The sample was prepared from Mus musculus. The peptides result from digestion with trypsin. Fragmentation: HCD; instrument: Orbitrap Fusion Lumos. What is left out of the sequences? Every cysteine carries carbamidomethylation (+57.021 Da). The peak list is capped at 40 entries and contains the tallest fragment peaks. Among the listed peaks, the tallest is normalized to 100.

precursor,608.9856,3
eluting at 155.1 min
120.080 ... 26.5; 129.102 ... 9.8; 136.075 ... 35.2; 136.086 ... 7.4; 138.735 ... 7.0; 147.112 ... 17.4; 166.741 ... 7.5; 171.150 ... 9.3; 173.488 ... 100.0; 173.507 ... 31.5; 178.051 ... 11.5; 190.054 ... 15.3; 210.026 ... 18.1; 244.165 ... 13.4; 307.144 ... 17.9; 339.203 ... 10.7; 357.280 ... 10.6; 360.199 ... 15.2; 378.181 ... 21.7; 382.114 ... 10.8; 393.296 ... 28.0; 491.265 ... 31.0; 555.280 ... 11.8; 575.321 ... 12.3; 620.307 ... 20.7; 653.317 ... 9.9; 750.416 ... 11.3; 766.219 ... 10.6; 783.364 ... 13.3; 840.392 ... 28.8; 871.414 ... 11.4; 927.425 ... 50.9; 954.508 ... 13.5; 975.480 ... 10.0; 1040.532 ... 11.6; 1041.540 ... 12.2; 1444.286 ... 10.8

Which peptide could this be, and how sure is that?
IGLSVSEVISGYEIACK - almost certain, 99%

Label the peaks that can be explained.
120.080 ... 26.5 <n/a>; 129.102 ... 9.8 <y1-H2O>; 136.075 ... 35.2 <immonium Y>; 136.086 ... 7.4 <n/a>; 138.735 ... 7.0 <n/a>; 147.112 ... 17.4 <y1>; 166.741 ... 7.5 <n/a>; 171.150 ... 9.3 <n/a>; 173.488 ... 100.0 <n/a>; 173.507 ... 31.5 <n/a>; 178.051 ... 11.5 <n/a>; 190.054 ... 15.3 <n/a>; 210.026 ... 18.1 <n/a>; 244.165 ... 13.4 <n/a>; 307.144 ... 17.9 <y2>; 339.203 ... 10.7 <n/a>; 357.280 ... 10.6 <n/a>; 360.199 ... 15.2 <n/a>; 378.181 ... 21.7 <y3>; 382.114 ... 10.8 <n/a>; 393.296 ... 28.0 <n/a>; 491.265 ... 31.0 <y4>; 555.280 ... 11.8 <n/a>; 575.321 ... 12.3 <n/a>; 620.307 ... 20.7 <y5>; 653.317 ... 9.9 <n/a>; 750.416 ... 11.3 <n/a>; 766.219 ... 10.6 <n/a>; 783.364 ... 13.3 <y6>; 840.392 ... 28.8 <y7>; 871.414 ... 11.4 <n/a>; 927.425 ... 50.9 <y8>; 954.508 ... 13.5 <n/a>; 975.480 ... 10.0 <n/a>; 1040.532 ... 11.6 <n/a>; 1041.540 ... 12.2 <n/a>; 1444.286 ... 10.8 <n/a>

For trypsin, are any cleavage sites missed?
Count: 0.

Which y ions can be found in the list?
y1, y2, y3, y4, y5, y6, y7 and y8.

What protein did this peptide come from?
T-complex protein 1 subunit theta (Cct8, P42932), residues 121 to 137; number of other genes with the same peptide: 1.

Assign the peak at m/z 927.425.
The ion y8 accounts for m/z 927.425: the last 8 residues (SGYEIACK), charge 1+.